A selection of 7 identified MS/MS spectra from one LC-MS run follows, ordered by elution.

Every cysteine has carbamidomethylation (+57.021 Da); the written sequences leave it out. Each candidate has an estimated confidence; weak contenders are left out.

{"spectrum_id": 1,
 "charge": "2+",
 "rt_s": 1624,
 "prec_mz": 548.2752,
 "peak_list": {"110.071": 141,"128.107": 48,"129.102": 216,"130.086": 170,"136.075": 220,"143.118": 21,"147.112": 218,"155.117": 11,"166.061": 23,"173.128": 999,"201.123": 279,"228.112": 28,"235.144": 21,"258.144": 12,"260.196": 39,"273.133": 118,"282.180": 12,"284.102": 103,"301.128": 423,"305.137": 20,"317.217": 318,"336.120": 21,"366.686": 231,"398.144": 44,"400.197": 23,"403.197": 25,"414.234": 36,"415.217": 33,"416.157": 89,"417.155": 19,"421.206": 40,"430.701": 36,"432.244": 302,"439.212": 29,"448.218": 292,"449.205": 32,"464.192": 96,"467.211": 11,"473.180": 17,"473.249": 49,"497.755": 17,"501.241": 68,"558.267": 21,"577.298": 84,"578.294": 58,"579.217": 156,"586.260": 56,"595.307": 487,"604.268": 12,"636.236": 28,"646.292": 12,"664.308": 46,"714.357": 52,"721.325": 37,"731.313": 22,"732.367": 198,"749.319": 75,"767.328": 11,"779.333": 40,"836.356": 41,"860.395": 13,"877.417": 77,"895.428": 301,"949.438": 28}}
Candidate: TVYHYN(+0.98)GLK 99%
Modifications: deamidation on N6; Formula: C51H74N12O15; Theoretical neutral mass: 1094.5397 Da; Share of listed intensity explained: 85%; Protein match: Ubiquitin carboxyl-terminal hydrolase MINDY-3 (MINDY3, Q9H8M7); Neutral mass: 1094.536 Da; Order not fixed by the main ion series: none
Interpreted peaks:
110.071 → H immonium
129.102 → y1-H2O+
130.086 → y1-NH3+
136.075 → Y immonium
147.112 → y1+
173.128 → a2+
201.123 → b2+
260.196 → y2+
273.133 → int. YH-CO
301.128 → int. YH
317.217 → y3+
336.120 → int. YN(+0.98)G
366.686 → y6++
400.197 → int. VYH
414.234 → y4-H2O+
415.217 → y4-NH3+
416.157 → int. HYN(+0.98)
432.244 → y4+
448.218 → y7++
449.205 → int. YN(+0.98)GL
464.192 → int. YHY
473.180 → int. HYN(+0.98)G
473.249 → a4+
497.755 → y8++
501.241 → b4+
579.217 → int. YHYN(+0.98)
595.307 → y5+
646.292 → b5-H2O+
664.308 → b5+
732.367 → y6+
779.333 → b6+
836.356 → b7+
895.428 → y7+
949.438 → b8+

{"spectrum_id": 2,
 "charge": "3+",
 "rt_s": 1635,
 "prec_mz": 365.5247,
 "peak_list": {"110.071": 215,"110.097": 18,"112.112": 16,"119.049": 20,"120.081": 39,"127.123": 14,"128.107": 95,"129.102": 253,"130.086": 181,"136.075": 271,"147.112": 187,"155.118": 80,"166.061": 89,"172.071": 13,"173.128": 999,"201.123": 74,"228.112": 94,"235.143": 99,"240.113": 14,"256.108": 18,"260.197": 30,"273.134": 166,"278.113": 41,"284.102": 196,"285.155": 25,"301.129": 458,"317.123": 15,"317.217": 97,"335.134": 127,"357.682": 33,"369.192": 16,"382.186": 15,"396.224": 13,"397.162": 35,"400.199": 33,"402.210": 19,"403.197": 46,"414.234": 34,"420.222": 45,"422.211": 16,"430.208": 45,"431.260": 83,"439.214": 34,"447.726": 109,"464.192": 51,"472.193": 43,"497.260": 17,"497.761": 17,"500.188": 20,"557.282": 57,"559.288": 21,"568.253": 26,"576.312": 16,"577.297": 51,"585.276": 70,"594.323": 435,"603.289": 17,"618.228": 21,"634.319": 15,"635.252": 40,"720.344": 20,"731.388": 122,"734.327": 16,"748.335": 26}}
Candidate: TVYHYNGLK 99%
Modifications: none; Formula: C51H75N13O14; Theoretical neutral mass: 1093.5556 Da; Share of listed intensity explained: 75%; Protein match: Ubiquitin carboxyl-terminal hydrolase MINDY-3 (MINDY3, Q9H8M7); Neutral mass: 1093.552 Da; Order not fixed by the main ion series: none
Interpreted peaks:
110.071 → H immonium
129.102 → y1-H2O+
130.086 → y1-NH3+
136.075 → Y immonium
147.112 → y1+
172.071 → int. NG
173.128 → a2+
201.123 → b2+
260.197 → y2+
273.134 → int. YH-CO
278.113 → int. YN
285.155 → int. NGL
301.129 → int. YH
317.217 → y3+
335.134 → int. YNG
357.682 → y6-NH3++
400.199 → int. VYH
414.234 → y4-NH3+
431.260 → y4+
439.214 → y7-NH3++
447.726 → y7++
464.192 → int. YHY
472.193 → int. HYNG
497.260 → y8++
497.761 → y8++ M+1
577.297 → y5-NH3+
594.323 → y5+
731.388 → y6+

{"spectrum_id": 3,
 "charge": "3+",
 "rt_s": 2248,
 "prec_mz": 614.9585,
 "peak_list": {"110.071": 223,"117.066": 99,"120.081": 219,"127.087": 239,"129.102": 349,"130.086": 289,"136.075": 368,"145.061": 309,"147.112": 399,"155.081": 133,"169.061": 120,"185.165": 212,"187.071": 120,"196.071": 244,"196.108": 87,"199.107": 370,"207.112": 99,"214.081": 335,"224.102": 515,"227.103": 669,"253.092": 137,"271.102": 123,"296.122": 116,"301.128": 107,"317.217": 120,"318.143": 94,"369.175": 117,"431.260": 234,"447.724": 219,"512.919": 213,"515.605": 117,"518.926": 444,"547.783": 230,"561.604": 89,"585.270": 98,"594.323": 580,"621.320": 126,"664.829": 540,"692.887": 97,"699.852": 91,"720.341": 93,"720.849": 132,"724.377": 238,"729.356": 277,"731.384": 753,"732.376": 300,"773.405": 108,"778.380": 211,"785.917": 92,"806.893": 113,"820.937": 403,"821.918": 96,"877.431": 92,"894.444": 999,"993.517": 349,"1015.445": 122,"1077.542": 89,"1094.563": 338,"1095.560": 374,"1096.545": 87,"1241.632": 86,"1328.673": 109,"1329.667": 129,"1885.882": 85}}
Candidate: GSSGPESFTVYHYNGLK 99%
Modifications: none; Formula: C83H119N21O27; Theoretical neutral mass: 1841.8584 Da; Share of listed intensity explained: 67%; Protein match: Ubiquitin carboxyl-terminal hydrolase MINDY-3 (MINDY3, Q9H8M7); Neutral mass: 1841.854 Da; Order not fixed by the main ion series: G1-S2, S3-P5, G15-L16
Interpreted peaks:
110.071 → H immonium
117.066 → a2+
120.081 → F immonium
127.087 → int. GP-CO
129.102 → y1-H2O+
130.086 → y1-NH3+
136.075 → Y immonium
145.061 → b2+
147.112 → y1+
155.081 → int. GP
199.107 → int. PE-CO
214.081 → b3-H2O+
227.103 → int. PE
271.102 → b4-H2O+
301.128 → int. YH
317.217 → y3+
431.260 → y4+
447.724 → y7++
547.783 → y9++
594.323 → y5+
621.320 → y10++
664.829 → y11++
720.341 → y12-H2O++
720.849 → y12-NH3++
729.356 → y12++
731.384 → y6+
877.431 → y7-NH3+
894.444 → y7+
993.517 → y8+
1077.542 → y9-NH3+
1094.563 → y9+
1095.560 → y9+ M+1
1241.632 → y10+
1328.673 → y11+
1329.667 → y11+ M+1

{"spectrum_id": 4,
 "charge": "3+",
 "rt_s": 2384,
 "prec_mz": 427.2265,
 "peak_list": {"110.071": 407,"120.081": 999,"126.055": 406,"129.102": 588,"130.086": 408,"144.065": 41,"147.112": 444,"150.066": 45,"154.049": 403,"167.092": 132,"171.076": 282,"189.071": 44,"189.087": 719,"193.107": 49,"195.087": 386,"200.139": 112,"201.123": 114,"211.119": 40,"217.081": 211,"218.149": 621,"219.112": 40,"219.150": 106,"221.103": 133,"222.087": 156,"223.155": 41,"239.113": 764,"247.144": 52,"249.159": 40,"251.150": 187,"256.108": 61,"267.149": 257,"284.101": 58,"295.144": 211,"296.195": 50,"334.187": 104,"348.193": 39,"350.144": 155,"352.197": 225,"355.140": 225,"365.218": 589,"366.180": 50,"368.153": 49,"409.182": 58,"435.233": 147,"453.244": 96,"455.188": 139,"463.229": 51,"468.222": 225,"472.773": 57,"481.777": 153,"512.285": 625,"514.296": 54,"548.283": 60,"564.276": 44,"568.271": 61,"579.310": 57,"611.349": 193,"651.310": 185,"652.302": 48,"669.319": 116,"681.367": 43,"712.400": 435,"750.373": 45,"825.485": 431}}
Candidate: SETHLTVFFAK 99%
Modifications: none; Formula: C60H90N14O17; Theoretical neutral mass: 1278.6608 Da; Share of listed intensity explained: 76%; Protein match: Ubiquitin carboxyl-terminal hydrolase MINDY-3 (MINDY3, Q9H8M7); Neutral mass: 1278.658 Da; Order not fixed by the main ion series: S1-E2
Interpreted peaks:
110.071 → H immonium
120.081 → F immonium
129.102 → y1-H2O+
130.086 → y1-NH3+
147.112 → y1+
189.087 → a2+
200.139 → y2-H2O+
201.123 → y2-NH3+
211.119 → int. TH-CO
217.081 → b2+
218.149 → y2+
219.112 → int. FA
219.150 → int. VF-CO
221.103 → int. TH-H2O
223.155 → int. HL-CO
239.113 → int. TH
247.144 → int. VF
251.150 → int. HL
267.149 → int. FF-CO
295.144 → int. FF
334.187 → int. THL-H2O
348.193 → y3-NH3+
350.144 → int. ETH-H2O
352.197 → int. THL
365.218 → y3+
366.180 → int. FFA
368.153 → int. ETH
453.244 → int. THLT
455.188 → b4+
472.773 → y8-H2O++
481.777 → y8++
512.285 → y4+
568.271 → b5+
611.349 → y5+
651.310 → b6-H2O+
669.319 → b6+
712.400 → y6+
750.373 → b7-H2O+
825.485 → y7+

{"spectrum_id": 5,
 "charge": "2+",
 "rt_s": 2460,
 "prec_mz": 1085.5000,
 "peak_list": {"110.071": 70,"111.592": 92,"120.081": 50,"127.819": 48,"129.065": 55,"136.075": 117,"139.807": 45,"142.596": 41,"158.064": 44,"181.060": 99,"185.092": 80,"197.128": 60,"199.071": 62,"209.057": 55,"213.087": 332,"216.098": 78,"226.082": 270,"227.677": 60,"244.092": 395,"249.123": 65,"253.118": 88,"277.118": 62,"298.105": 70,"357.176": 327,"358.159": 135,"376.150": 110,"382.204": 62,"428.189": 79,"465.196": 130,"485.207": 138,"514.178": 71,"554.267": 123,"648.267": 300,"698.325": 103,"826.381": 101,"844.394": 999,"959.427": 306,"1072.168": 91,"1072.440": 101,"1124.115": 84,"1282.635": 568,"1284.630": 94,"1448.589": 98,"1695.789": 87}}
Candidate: NEIEDASEPLIDPVYGHGSQ 90%
Modifications: none; Formula: C93H140N24O36; Theoretical neutral mass: 2168.9862 Da; Share of listed intensity explained: 70%; Protein match: Ubiquitin carboxyl-terminal hydrolase MINDY-3 (MINDY3, Q9H8M7); Neutral mass: 2168.985 Da; Order not fixed by the main ion series: N1-E2, E4-E8, P9-I11, P13-V14, H17-Q20
Interpreted peaks:
110.071 → H immonium
129.065 → y1-H2O+
136.075 → Y immonium
185.092 → int. DP-CO
197.128 → int. PV
213.087 → int. DP
216.098 → a2+
226.082 → b2-H2O+
244.092 → b2+
357.176 → b3+
358.159 → int. IED
428.189 → y4+
485.207 → y5+
554.267 → int. PVYGH
648.267 → y6+
826.381 → y8-H2O+
844.394 → y8+
959.427 → y9+
1282.635 → y12+

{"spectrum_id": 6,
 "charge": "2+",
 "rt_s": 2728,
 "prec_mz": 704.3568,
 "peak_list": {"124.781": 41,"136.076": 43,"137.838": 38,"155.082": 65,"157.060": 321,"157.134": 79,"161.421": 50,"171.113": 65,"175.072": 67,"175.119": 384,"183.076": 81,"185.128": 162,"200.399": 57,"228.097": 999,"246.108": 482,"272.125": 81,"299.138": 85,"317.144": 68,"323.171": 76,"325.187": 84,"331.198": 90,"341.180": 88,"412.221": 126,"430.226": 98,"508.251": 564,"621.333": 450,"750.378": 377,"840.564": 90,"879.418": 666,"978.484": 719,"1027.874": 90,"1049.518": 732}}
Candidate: SSALAVEELGFER 99%
Modifications: none; Formula: C61H98N16O22; Theoretical neutral mass: 1406.7042 Da; Share of listed intensity explained: 86%; Protein match: Ubiquitin carboxyl-terminal hydrolase MINDY-3 (MINDY3, Q9H8M7); Neutral mass: 1406.699 Da; Order not fixed by the main ion series: G10-E12
Interpreted peaks:
157.060 → b2-H2O+
157.134 → int. AL-CO
171.113 → int. AV
175.072 → b2+
175.119 → y1+
185.128 → int. AL
228.097 → b3-H2O+
246.108 → b3+
341.180 → b4-H2O+
412.221 → b5-H2O+
430.226 → b5+
508.251 → y4+
621.333 → y5+
750.378 → y6+
879.418 → y7+
978.484 → y8+
1049.518 → y9+

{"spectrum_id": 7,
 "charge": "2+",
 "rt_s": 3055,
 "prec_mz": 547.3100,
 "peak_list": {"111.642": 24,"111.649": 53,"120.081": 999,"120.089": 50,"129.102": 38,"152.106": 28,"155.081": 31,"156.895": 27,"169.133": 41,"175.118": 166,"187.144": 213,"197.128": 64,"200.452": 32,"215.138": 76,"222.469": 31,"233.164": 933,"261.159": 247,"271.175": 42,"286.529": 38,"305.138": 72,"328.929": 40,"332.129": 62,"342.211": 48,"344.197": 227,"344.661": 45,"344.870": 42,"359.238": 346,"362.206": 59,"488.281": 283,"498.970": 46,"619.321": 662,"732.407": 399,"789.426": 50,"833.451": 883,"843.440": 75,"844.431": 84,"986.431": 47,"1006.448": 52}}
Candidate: FLTLMEALR 90%
Modifications: none; Formula: C50H84N12O13S; Theoretical neutral mass: 1092.6002 Da; Share of listed intensity explained: 86%; Protein match: Ubiquitin carboxyl-terminal hydrolase MINDY-3 (MINDY3, Q9H8M7); Neutral mass: 1092.605 Da; Order not fixed by the main ion series: F1-L2, A7-L8
Interpreted peaks:
120.081 → F immonium
175.118 → y1+
187.144 → int. LT-CO
197.128 → int. LT-H2O
215.138 → int. LT
233.164 → a2+
261.159 → b2+
271.175 → y2-NH3+
332.129 → int. MEA
342.211 → y3-NH3+
344.197 → b3-H2O+
359.238 → y3+
362.206 → b3+
488.281 → y4+
619.321 → y5+
732.407 → y6+
833.451 → y7+

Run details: Biological source: Homo sapiens. Fragmentation was carried out by HCD.